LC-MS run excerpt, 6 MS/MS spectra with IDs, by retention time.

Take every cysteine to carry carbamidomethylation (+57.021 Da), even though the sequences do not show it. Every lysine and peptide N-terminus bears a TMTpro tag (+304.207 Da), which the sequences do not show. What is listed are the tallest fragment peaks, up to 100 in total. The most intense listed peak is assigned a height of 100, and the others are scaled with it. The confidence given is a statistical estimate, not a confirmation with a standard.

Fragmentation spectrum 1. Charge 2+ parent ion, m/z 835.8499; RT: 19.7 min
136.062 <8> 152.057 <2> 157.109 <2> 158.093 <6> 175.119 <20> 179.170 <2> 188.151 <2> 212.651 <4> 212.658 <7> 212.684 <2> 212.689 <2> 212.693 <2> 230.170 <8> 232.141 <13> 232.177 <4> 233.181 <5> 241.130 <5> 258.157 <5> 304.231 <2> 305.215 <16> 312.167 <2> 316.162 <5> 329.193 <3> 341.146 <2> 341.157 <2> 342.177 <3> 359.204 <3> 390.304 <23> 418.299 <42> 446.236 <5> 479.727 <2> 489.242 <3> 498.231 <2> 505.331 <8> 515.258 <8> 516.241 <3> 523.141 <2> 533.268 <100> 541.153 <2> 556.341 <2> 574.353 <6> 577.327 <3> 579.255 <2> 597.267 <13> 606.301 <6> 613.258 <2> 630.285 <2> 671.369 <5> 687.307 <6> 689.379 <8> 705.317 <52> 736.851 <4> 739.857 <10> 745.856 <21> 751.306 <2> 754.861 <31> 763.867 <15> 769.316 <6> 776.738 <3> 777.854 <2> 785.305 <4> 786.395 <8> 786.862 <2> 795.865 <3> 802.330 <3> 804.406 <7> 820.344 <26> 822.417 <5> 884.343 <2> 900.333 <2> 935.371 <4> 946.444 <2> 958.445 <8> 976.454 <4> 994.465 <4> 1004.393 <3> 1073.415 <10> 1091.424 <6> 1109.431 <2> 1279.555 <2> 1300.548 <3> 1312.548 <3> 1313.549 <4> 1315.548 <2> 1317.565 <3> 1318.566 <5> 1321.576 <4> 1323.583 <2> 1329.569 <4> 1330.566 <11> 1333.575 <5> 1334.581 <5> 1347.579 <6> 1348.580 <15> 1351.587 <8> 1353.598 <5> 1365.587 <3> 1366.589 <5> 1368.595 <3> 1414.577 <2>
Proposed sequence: LSS(+79.97)DDGDSSTM(+15.99)R, very strong, 99%
Species: Mus musculus
Neutral mass: 1669.685 Da
Identified fragments: 175.12 -> y1+, 597.27 -> y5+, 769.32 -> y7+, 884.34 -> y8+, 418.30 -> b1+, 505.33 -> b2+, 157.11 -> y1-H2O+, 158.09 -> y1-NH3+, 258.16 -> y2-CH4SO+, 359.20 -> y3-CH4SO+, 446.24 -> y4-CH4SO+, 533.27 -> y5-CH4SO+, 579.26 -> y5-H2O+, 705.32 -> y7-CH4SO+, 751.31 -> y7-H2O+, 820.34 -> y8-CH4SO+, 935.37 -> y9-CH4SO+, 574.35 -> b3-H3PO4+, 689.38 -> b4-H3PO4+, 804.41 -> b5-H3PO4+, 976.45 -> b7-H3PO4+, 390.30 -> a1+, 786.86 -> precursor-H3PO4++, 305.22 -> whole tag

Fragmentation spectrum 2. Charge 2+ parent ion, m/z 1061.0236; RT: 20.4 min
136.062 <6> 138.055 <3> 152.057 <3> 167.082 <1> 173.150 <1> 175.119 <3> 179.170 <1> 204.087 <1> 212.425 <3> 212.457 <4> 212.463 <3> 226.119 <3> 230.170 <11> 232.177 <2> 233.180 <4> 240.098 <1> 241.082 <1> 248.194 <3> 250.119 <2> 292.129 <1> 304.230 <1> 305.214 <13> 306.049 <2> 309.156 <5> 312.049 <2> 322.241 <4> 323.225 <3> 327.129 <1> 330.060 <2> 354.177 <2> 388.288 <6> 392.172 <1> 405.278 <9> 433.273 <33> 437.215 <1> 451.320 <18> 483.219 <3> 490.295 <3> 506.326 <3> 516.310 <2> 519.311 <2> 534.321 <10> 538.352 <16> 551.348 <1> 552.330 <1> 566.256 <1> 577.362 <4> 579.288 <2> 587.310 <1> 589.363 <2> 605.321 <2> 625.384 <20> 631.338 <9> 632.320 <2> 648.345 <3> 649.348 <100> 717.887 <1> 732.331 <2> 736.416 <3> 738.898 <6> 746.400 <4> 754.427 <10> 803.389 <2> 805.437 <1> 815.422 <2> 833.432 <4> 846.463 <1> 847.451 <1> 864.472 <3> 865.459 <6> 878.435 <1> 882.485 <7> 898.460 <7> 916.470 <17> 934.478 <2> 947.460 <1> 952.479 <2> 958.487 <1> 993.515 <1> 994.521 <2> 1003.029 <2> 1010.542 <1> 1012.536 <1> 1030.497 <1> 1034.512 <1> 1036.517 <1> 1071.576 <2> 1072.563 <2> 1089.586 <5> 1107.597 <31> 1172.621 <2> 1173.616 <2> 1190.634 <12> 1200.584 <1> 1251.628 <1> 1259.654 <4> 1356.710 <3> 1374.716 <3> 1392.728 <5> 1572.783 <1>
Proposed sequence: QTDPST(+79.97)PQQESSK, very strong, 99%
Species: Mus musculus
Neutral mass: 2120.033 Da
Identified fragments: 451.32 -> y1+, 538.35 -> y2+, 625.38 -> y3+, 754.43 -> y4+, 882.49 -> y5+, 1010.54 -> y6+, 1107.60 -> y7+, 433.27 -> b1+, 534.32 -> b2+, 649.35 -> b3+, 746.40 -> b4+, 833.43 -> b5+, 736.42 -> y4-H2O+, 864.47 -> y5-H2O+, 865.46 -> y5-NH3+, 993.52 -> y6-NH3+, 1089.59 -> y7-H2O+, 1190.63 -> y8-H3PO4+, 1374.72 -> y10-H3PO4+, 516.31 -> b2-H2O+, 631.34 -> b3-H2O+, 632.32 -> b3-NH3+, 815.42 -> b5-H2O+, 916.47 -> b6-H3PO4+, 405.28 -> a1+, 506.33 -> a2+, 805.44 -> a5+, 226.12 -> internal-PQ, 354.18 -> internal-PQQ, 483.22 -> internal-PQQE, 305.21 -> whole tag

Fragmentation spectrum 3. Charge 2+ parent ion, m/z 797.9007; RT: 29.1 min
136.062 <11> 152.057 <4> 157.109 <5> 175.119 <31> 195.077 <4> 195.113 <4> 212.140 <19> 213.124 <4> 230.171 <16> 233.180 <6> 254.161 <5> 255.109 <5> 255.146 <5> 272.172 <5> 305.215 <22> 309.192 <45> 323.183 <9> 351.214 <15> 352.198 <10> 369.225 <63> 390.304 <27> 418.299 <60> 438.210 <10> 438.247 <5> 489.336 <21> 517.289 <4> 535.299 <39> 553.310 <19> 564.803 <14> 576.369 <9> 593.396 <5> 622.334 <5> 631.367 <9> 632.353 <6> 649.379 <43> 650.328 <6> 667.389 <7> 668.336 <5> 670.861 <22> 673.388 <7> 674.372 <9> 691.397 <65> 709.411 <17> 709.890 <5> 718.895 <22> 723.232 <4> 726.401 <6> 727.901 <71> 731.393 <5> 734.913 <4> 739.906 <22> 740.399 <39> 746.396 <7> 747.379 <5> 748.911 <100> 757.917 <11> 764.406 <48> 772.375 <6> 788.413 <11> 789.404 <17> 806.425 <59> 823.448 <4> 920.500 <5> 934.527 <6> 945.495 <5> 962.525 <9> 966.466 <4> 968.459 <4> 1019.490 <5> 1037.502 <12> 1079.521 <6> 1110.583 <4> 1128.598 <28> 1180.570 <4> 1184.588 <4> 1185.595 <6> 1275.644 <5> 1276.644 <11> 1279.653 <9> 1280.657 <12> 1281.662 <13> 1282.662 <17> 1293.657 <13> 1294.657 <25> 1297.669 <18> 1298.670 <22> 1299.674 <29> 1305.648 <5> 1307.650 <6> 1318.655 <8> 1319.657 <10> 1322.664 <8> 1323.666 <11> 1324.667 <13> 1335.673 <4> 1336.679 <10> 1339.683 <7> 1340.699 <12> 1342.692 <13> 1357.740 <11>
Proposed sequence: LASDDRPS(+79.97)PPR, very strong, 99%
Species: Mus musculus
Neutral mass: 1593.787 Da
Identified fragments: 175.12 -> y1+, 272.17 -> y2+, 369.23 -> y3+, 418.30 -> b1+, 489.34 -> b2+, 576.37 -> b3+, 691.40 -> b4+, 806.43 -> b5+, 962.53 -> b6+, 157.11 -> y1-H2O+, 254.16 -> y2-H2O+, 255.15 -> y2-NH3+, 351.21 -> y3-H2O+, 352.20 -> y3-NH3+, 438.25 -> y4-H3PO4+, 535.30 -> y5-H3PO4+, 1079.52 -> y10-H3PO4+, 673.39 -> b4-H2O+, 788.41 -> b5-H2O+, 945.50 -> b6-NH3+, 1128.60 -> b8-H3PO4+, 564.80 -> b8-H3PO4++, 390.30 -> a1+, 934.53 -> a6+, 748.91 -> precursor-H3PO4++, 305.22 -> whole tag

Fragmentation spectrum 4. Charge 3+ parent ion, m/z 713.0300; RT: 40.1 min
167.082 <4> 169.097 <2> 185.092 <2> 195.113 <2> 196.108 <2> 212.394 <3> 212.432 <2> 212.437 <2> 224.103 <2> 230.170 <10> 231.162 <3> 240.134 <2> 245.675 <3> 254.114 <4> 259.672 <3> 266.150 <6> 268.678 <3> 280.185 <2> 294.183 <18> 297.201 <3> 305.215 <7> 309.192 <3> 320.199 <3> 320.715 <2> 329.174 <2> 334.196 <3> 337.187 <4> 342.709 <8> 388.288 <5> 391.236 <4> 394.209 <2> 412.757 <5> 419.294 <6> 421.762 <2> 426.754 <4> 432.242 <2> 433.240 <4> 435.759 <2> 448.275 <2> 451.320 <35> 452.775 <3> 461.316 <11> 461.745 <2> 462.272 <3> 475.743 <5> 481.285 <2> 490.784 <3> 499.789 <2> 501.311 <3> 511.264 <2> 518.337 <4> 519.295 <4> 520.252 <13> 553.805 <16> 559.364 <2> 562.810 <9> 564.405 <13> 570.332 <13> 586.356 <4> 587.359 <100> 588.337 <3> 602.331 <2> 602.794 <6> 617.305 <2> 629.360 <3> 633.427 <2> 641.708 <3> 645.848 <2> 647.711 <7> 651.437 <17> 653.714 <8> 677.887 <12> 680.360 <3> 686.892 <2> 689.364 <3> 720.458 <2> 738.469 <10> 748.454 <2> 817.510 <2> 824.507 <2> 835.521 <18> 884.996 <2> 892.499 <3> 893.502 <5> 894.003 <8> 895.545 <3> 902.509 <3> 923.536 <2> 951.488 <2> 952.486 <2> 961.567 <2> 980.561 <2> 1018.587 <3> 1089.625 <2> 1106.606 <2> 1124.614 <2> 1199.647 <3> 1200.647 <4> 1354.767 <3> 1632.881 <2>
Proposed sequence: RGS(+79.97)PPAAGGS(+79.97)PSSLK, very strong, 99%
Species: Mus musculus
Neutral mass: 2136.068 Da
Identified fragments: 451.32 -> y1+, 564.41 -> y2+, 651.44 -> y3+, 738.47 -> y4+, 835.52 -> y5+, 461.32 -> b1+, 231.16 -> b1++, 518.34 -> b2+, 259.67 -> b2++, 475.74 -> b6++, 511.26 -> b7++, 633.43 -> y3-H2O+, 720.46 -> y4-H2O+, 817.51 -> y5-H2O+, 452.78 -> y6-H3PO4++, 961.57 -> y7-H3PO4+, 481.29 -> y7-H3PO4++, 1018.59 -> y8-H3PO4+, 1089.63 -> y9-H3PO4+, 629.36 -> y11-H3PO4++, 1354.77 -> y12-H3PO4+, 677.89 -> y12-H3PO4++, 501.31 -> b2-NH3+, 587.36 -> b3-H3PO4+, 294.18 -> b3-H3PO4++, 342.71 -> b4-H3PO4++, 391.24 -> b5-H3PO4++, 426.75 -> b6-H3PO4++, 923.54 -> b7-H3PO4+, 462.27 -> b7-H3PO4++, 980.56 -> b8-H3PO4+, 490.78 -> b8-H3PO4++, 519.30 -> b9-H3PO4++, 602.79 -> b10-H3PO4++, 167.08 -> internal-PS-H2O, 169.10 -> internal-PA, 185.09 -> internal-PS, 195.11 -> internal-PP, 240.13 -> internal-PAA, 266.15 -> internal-PPA, 337.19 -> internal-PPAA, 394.21 -> internal-PPAAG, 305.22 -> whole tag

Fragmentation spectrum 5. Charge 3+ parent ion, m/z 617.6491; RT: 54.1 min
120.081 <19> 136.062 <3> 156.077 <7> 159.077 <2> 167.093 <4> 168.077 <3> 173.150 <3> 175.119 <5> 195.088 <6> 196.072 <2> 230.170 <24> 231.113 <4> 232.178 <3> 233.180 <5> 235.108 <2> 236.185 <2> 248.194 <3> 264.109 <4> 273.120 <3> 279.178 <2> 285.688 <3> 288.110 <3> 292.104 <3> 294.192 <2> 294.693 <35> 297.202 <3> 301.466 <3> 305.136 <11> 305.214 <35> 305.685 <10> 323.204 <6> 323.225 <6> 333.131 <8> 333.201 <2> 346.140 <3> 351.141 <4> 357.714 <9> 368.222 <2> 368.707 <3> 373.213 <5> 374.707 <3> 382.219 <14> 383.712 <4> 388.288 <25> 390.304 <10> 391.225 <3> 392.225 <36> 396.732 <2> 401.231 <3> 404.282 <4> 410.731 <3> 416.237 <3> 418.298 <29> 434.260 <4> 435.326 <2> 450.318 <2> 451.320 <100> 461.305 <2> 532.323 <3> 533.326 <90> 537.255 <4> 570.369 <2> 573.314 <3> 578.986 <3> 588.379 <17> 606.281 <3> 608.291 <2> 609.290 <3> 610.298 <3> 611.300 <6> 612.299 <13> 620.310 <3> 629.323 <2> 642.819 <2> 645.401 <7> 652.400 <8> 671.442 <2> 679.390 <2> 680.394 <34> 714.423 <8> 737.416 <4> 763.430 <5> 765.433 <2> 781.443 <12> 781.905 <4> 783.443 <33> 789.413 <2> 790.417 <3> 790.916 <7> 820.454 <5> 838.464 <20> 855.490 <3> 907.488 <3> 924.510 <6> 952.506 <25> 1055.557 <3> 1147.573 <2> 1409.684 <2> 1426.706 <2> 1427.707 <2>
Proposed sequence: LDFTGNSS(+79.97)GHK, strong, 95%
Species: Mus musculus
Neutral mass: 1849.925 Da
Identified fragments: 451.32 -> y1+, 588.38 -> y2+, 294.69 -> y2++, 645.40 -> y3+, 323.20 -> y3++, 418.30 -> b1+, 533.33 -> b2+, 680.39 -> b3+, 781.44 -> b4+, 838.46 -> b5+, 952.51 -> b6+, 570.37 -> y2-H2O+, 714.42 -> y4-H3PO4+, 357.71 -> y4-H3PO4++, 401.23 -> y5-H3PO4++, 763.43 -> b4-H2O+, 820.45 -> b5-H2O+, 390.30 -> a1+, 652.40 -> a3+, 924.51 -> a6+, 159.08 -> internal-TG, 167.09 -> internal-GH-CO, 195.09 -> internal-GH, 273.12 -> internal-TGN, 120.08 -> F immonium, 305.21 -> whole tag

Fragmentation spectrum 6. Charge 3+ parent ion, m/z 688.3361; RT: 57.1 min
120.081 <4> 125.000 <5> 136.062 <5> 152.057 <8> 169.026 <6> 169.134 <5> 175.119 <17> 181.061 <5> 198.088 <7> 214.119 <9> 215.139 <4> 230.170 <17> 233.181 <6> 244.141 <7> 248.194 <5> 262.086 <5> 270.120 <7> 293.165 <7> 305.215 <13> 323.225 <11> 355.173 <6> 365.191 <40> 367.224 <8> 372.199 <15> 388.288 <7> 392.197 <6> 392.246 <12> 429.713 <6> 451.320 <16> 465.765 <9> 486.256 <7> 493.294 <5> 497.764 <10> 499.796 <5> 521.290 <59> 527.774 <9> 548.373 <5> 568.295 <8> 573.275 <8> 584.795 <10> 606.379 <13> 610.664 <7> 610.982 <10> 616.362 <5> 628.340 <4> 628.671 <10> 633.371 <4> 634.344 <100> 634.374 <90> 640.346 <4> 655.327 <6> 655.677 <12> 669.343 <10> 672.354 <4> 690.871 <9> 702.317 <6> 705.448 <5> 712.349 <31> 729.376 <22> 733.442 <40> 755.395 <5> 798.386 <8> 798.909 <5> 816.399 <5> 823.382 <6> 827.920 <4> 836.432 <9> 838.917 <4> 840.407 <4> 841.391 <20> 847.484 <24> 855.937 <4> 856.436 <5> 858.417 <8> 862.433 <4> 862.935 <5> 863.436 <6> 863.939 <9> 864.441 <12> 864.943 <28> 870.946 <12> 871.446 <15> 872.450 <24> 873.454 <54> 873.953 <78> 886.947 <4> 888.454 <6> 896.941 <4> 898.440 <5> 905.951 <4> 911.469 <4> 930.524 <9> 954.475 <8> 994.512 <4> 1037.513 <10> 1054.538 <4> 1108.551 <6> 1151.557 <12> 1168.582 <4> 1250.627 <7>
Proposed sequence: SEIVNM(+15.99)LEGSGRQS(+79.97)R, very strong, 98%
Species: Mus musculus
Neutral mass: 2061.986 Da
Identified fragments: 175.12 -> y1+, 392.25 -> b1+, 521.29 -> b2+, 634.37 -> b3+, 733.44 -> b4+, 847.48 -> b5+, 994.51 -> b6+, 244.14 -> y2-H3PO4+, 372.20 -> y3-H3PO4+, 293.17 -> y5-H3PO4++, 672.35 -> y6-H3PO4+, 729.38 -> y7-H3PO4+, 365.19 -> y7-H3PO4++, 858.42 -> y8-H3PO4+, 429.71 -> y8-H3PO4++, 486.26 -> y9-H3PO4++, 616.36 -> b3-H2O+, 930.52 -> b6-CH4SO+, 493.29 -> a2+, 606.38 -> a3+, 705.45 -> a4+, 655.68 -> precursor-H3PO4+++, 305.22 -> whole tag

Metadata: Sample from Mus musculus. The study looks for mechanisms of therapeutic escape in CRLF2-rearranged Ph-like acute lymphoblastic leukemia patient-derived xenografts treated in vivo with the JAK inhibitor ruxolitinib. Leukemia cells harvested at five treatment timepoints from two xenograft models were combined in one TMT16 phosphoproteomics pool. The pool was fractionated, and each run is one fraction. The sample: run type: fraction series; material: leukemia cells from xenograft; health: CRLF2-rearranged Ph-like B-cell acute lymphoblastic leukemia; treatment: ruxolitinib in vivo; extract: TiO2 phosphopeptide enrichment; mixed channels: ruxolitinib 0, 3, 7, 28, 56 days in two xenograft models; fraction: 11. The digestion used trypsin. Fragmentation was carried out by HCD, with Q Exactive HF as the instrument.